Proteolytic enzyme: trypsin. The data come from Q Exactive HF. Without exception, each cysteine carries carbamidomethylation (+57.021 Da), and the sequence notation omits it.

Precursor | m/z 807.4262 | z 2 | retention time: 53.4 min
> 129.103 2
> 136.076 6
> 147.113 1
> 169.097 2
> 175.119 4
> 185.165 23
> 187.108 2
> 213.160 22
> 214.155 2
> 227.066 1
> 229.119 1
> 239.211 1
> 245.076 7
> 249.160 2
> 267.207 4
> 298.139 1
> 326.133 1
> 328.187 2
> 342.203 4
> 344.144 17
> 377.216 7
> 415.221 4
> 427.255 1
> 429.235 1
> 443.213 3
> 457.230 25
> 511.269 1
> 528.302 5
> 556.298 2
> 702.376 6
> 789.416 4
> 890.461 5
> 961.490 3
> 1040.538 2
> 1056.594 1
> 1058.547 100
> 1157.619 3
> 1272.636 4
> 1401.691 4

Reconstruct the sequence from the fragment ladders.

For the precursor at m/z 807.4262 in charge state 2+, the neutral mass is 1612.838 Da.

Series: y; read from: C-terminus; start: water plus a proton (19.018):
y1 175.119: +156.101 = R
y3 377.216: +202.097 = a gap that fits A + M, or T + T (order open)
y? 702.376: +325.160 = a gap that this step does not resolve
y? 789.416: +87.040 = S
y? 890.461: +101.045 = T
y? 961.490: +71.029 = A
y? 1058.547: +97.057 = P
y? 1157.619: +99.072 = V
y? 1272.636: +115.017 = D
y? 1401.691: +129.055 = E
Last y -> MH+ (whole peptide): 212.15 = a gap that fits L/I + V (order open)

The b series is read from the N-terminus and starts from a proton (1.007):
b2 213.160: +212.153 = a gap that fits L/I + V (order open)
b3 342.203: +129.043 = E
b4 457.230: +115.027 = D
b5 556.298: +99.068 = V

So far the sequence reads {212.153}EDVPATS{325.160}{202.097}R, with masses in place of the unread parts.

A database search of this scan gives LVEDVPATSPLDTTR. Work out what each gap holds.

212.153: LV, 212.152 by calculation
325.160: PLD, 325.164 by calculation
202.097: TT, 202.095 by calculation
Calculated mass 1612.831 Da; observed 1612.838 Da.

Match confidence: 99%
Identified fragments: internal PA (169.10) | y1 (175.12) | a2 (185.17) | b2 (213.16) | internal ED-H2O (227.07) | internal VE (229.12) | internal ED (245.08) | internal VED-H2O (326.13) | b3 (342.20) | internal VED (344.14) | y3 (377.22) | a4 (429.24) | internal VEDV (443.21) | b4 (457.23) | a5 (528.30) | b5 (556.30) | y6 (702.38) | y7 (789.42) | y8 (890.46) | y9 (961.49) | y10-H2O (1040.54) | y10 (1058.55) | y11 (1157.62) | y12 (1272.64) | y13 (1401.69)